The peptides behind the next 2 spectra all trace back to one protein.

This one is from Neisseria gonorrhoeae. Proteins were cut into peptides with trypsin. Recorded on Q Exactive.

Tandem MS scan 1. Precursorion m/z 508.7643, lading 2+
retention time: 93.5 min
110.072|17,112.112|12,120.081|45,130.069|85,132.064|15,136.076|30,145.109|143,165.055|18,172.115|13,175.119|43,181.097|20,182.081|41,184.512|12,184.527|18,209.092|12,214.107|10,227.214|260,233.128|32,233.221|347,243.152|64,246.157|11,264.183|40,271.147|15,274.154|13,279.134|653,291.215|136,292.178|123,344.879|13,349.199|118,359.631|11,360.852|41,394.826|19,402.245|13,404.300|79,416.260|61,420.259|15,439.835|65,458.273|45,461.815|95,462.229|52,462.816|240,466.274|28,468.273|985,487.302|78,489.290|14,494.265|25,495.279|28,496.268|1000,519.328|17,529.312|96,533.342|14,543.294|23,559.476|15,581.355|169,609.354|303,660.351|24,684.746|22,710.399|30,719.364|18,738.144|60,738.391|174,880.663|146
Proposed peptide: [+144.1021]-FGFLEPY
Match probability: 95%
What each peak is: imm F 120.081 | imm Y 136.076 | whole tag 145.109 | y1 182.081 | a1 264.183 | y2 279.134 | b1 292.178 | b2 349.199 | a3 468.273 | b3 496.268 | a4 581.355 | b4 609.354 | a5 710.399 | b5 738.391

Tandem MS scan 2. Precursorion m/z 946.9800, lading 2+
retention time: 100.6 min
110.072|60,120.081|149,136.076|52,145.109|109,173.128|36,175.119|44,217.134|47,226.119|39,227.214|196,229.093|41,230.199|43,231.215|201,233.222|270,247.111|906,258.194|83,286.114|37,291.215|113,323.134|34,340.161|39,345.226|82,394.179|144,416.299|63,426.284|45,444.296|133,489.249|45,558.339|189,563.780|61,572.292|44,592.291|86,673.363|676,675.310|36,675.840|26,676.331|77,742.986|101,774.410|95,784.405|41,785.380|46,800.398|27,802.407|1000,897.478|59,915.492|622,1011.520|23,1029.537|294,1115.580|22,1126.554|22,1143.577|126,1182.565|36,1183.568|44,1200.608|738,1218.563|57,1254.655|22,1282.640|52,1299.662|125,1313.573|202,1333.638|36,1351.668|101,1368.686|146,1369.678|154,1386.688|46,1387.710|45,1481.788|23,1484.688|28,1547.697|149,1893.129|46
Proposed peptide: [+144.1021]-LSVNDEINNGVSIFPM
Match probability: 99%
What each peak is: imm F 120.081 | whole tag 145.109 | internal-NN 229.093 | a1 230.199 | y2 247.111 | b1 258.194 | internal-NNG 286.114 | b2 345.226 | y3 394.179 | a3 416.299 | b3-H2O 426.284 | b3 444.296 | b4 558.339 | b5 673.363 | a6 774.410 | b6-H2O 784.405 | b6-NH3 785.380 | b6 802.407 | b7-H2O 897.478 | b7 915.492 | b8-H2O 1011.520 | b8 1029.537 | a9 1115.580 | b9-NH3 1126.554 | b9 1143.577 | b10-NH3 1183.568 | b10 1200.608 | b11-NH3 1282.640 | b11 1299.662 | b12-H2O 1368.686 | b12-NH3 1369.678 | b12 1386.688 | b13-H2O 1481.788

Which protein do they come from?
Phosphoenolpyruvate carboxylase (ppc, Q5F5A9).

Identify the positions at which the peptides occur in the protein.
LSVNDEINNGVSIFPM (197-212), FGFLEPY (347-353).

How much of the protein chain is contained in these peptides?
The sequence coverage is 23 of 900 residues, equal to 3%.